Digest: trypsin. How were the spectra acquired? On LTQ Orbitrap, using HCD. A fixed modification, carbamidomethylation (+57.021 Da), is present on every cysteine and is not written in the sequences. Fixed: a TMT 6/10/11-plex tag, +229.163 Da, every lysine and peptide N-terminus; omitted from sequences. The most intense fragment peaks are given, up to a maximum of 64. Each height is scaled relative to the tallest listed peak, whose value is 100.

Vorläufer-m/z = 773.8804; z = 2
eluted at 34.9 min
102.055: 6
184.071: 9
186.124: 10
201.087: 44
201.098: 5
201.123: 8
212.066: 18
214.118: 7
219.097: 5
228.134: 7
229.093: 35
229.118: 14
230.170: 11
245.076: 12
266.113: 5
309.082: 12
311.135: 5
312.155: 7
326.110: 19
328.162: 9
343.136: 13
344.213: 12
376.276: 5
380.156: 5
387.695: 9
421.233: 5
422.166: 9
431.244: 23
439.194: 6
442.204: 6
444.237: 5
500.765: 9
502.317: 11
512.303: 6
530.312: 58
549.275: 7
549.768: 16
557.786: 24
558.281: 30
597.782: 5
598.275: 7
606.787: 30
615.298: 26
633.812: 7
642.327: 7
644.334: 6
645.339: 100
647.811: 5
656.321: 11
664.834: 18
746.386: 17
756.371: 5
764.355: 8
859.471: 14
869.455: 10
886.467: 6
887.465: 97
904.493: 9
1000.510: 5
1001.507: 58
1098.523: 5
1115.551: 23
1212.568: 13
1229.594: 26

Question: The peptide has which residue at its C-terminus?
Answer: A (alanine).

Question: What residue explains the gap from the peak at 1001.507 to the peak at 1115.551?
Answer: It works out to 114.044, which fits asparagine (N) (residue mass 114.043).

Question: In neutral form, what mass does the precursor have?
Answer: The value is 1545.746 Da, the product of (m/z − 1.00728) and 2.

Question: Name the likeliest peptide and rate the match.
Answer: NSVDELNNNVEA (99%)

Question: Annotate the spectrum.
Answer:
219.097 y2 +EA
344.213 b1 +N
431.244 b2 +S
530.312 b3 +V
645.339 b4 +D
887.465 b6 +EL
1001.507 b7 +N
1115.551 b8 +N
1229.594 b9 +N
201.087 y2-18
512.303 b3-18
756.371 b5-18
869.455 b6-18
1098.523 b8-17
1212.568 b9-17
502.317 a3
859.471 a6
186.124 int. NV-28
201.098 int. NN-28
201.123 int. VE-28
214.118 int. NV
228.134 int. LN
229.093 int. NN
229.118 int. VE
245.076 int. DE
328.162 int. NNV
343.136 int. NNN
442.204 int. NNNV
102.055 imm(E)
230.170 whole tag

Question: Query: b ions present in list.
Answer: b1, b2, b3, b4, b6, b7, b8 and b9.

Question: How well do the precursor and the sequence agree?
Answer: The m/z should be 773.8810 in theory, so the error is -0.7 ppm.

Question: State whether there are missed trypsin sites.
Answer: The peptide contains none.